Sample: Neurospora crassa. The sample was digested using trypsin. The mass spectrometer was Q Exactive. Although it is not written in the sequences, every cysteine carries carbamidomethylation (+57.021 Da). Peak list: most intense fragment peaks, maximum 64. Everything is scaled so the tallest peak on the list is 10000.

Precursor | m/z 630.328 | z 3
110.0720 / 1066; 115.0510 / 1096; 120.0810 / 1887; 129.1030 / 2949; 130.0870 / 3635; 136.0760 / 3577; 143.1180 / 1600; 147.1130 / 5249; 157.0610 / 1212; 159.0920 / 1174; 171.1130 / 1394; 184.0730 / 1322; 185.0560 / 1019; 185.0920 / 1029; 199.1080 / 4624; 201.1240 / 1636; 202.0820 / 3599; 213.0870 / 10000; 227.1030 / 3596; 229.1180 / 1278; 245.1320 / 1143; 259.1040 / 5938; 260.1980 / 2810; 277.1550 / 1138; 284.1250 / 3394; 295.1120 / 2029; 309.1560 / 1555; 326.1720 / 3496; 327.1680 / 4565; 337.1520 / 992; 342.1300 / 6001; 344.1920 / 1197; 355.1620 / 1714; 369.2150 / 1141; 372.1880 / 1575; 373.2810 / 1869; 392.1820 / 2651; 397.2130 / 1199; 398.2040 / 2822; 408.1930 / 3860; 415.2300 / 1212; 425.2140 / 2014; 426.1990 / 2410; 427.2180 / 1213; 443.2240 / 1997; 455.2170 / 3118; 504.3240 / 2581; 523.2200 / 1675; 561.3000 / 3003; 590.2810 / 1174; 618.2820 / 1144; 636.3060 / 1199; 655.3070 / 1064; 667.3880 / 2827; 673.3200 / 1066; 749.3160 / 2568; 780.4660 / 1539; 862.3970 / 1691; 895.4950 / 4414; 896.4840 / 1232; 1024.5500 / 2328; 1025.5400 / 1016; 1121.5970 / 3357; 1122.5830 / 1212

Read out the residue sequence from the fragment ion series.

At charge 3+, a precursor m/z of 630.328 gives a neutral mass of 1887.962 Da.

Beginning at water plus a proton (19.018), read the y ions from the C-terminus:
y1 147.1130: +128.0952 = K
y2 260.1980: +113.0850 = L/I
y3 373.2810: +113.0830 = L/I
y4 504.3240: +131.0430 = M
y5 667.3880: +163.0640 = Y
y6 780.4660: +113.0780 = L/I
y7 895.4950: +115.0290 = D
y8 1024.5500: +129.0550 = E
y9 1121.5970: +97.0470 = P
Remainder from the last y ion to MH+: 767.37 = a gap, not read here

The b ladder begins at 1.007 (a proton) and is read from the N-terminus:
b2 202.0820: +201.0747 = a gap, perhaps N + S
b3 259.1040: +57.0220 = G
b4 372.1880: +113.0840 = L/I
b5 443.2240: +71.0360 = A
b7 655.3070: +212.0830 = a gap, perhaps D + P

Between the cleavages of b 655.3070 and y 1121.5970, by the precursor mass: 113.07 = L/I

The steps fix (201.0747 Da)GLA(212.0830 Da)LPEDLYMLLK, where a mass stands for residues that they leave open. I and L are not distinguished.

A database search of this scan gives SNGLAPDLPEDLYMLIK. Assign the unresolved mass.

Gap 201.0747 -> SN (201.075)
Gap 212.0830 -> PD (212.080)
The peptide's calculated mass is 1887.965 Da.

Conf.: 0.99
Peak labels: {"y1-H2O": 129.1030, "y1-NH3": 130.0870, "Y immonium": 136.0760, "y1": 147.1130, "b2-H2O": 184.0730, "b2-NH3": 185.0560, "b2": 202.0820, "b3": 259.1040, "y2": 260.1980, "int(APD)": 284.1250, "int(PDL)": 326.1720, "int(PED)": 342.1300, "a4": 344.1920, "b4-NH3": 355.1620, "b4": 372.1880, "y3": 373.2810, "int(DLY)": 392.1820, "int(LYM)": 408.1930, "a5": 415.2300, "b5-H2O": 425.2140, "b5-NH3": 426.1990, "b5": 443.2240, "int(DLPE)": 455.2170, "y4": 504.3240, "int(DLYM)": 523.2200, "y9^2": 561.3000, "int(PEDLY)": 618.2820, "b7": 655.3070, "y5": 667.3880, "int(PEDLYM)": 749.3160, "y6": 780.4660, "y7": 895.4950, "y8": 1024.5500, "y9": 1121.5970}